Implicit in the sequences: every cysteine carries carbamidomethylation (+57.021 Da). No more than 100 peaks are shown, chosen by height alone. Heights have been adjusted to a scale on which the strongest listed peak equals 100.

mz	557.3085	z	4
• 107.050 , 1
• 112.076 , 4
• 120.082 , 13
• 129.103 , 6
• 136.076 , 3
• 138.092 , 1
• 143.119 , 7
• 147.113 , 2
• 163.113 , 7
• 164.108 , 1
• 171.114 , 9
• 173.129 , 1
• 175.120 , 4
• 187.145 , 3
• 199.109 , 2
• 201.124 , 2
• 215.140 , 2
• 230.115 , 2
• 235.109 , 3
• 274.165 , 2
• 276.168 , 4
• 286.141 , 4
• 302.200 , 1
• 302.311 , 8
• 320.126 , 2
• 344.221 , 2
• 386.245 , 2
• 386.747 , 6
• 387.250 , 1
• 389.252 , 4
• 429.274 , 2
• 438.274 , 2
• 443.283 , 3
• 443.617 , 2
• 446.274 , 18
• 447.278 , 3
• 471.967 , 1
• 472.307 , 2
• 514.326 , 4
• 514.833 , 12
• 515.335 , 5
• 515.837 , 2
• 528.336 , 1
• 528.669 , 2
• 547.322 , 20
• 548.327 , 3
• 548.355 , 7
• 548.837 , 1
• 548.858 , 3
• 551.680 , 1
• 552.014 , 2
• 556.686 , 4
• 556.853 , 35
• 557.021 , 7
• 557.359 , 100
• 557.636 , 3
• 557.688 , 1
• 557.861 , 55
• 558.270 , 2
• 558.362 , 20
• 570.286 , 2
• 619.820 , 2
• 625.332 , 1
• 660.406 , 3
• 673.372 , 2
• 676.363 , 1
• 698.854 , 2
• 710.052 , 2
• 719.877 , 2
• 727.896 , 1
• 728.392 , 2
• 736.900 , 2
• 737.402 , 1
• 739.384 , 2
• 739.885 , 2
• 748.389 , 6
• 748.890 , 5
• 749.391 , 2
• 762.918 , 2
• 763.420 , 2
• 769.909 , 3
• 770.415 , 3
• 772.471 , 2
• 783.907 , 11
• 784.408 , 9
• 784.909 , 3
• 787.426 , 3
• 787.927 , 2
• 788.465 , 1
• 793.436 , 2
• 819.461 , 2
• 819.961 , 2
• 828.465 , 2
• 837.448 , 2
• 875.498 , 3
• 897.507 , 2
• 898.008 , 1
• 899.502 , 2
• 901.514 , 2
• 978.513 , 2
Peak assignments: y1 175.120; y2 276.168; y3 389.252; y4 446.274; y5 547.322; y5++ 274.165; y6 660.406; y8 788.465; y9 875.498; y14++ 762.918; y15++ 819.461; y17++ 897.507; b2 171.114; b3 286.141; b11++ 619.820; b12++ 676.363; b13++ 719.877; b14++ 748.389; b15++ 783.907; b9-NH3 978.513; b14-H2O++ 739.384; a2 143.119; int LS-CO 173.129; int LT-CO 187.145; int LS 201.124; int LT 215.140; int DFG 320.126; imm(F) 120.082; y4 isotope 447.278; y5 isotope 548.327; b14-H2O++ isotope 739.885; b14++ isotope 748.890; b14++ 2nd isotope 749.391; y14++ isotope 763.420; b15++ isotope 784.408; b15++ 2nd isotope 784.909; y15++ isotope 819.961; y17++ isotope 898.008
Leading candidate: VADFGVLHRNELSGALTGLTR
Estimated confidence: 99%
Mods: none
Formula: C97H160N30O30
Precursor mass error: +5.9 ppm
Explained intensity: 30%
Bonds covered: 15 of 20
Source protein: Threonine--tRNA ligase 1, cytoplasmic (TARS1, Q3ZBV8)
Protein positions: 434-454
Precursor neutral mass: 2225.205 Da

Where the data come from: Species sampled: Bos taurus. The sample: material: in vitro matured oocytes (pool of 200). The peptides result from digestion with trypsin. The instrument was Q Exactive.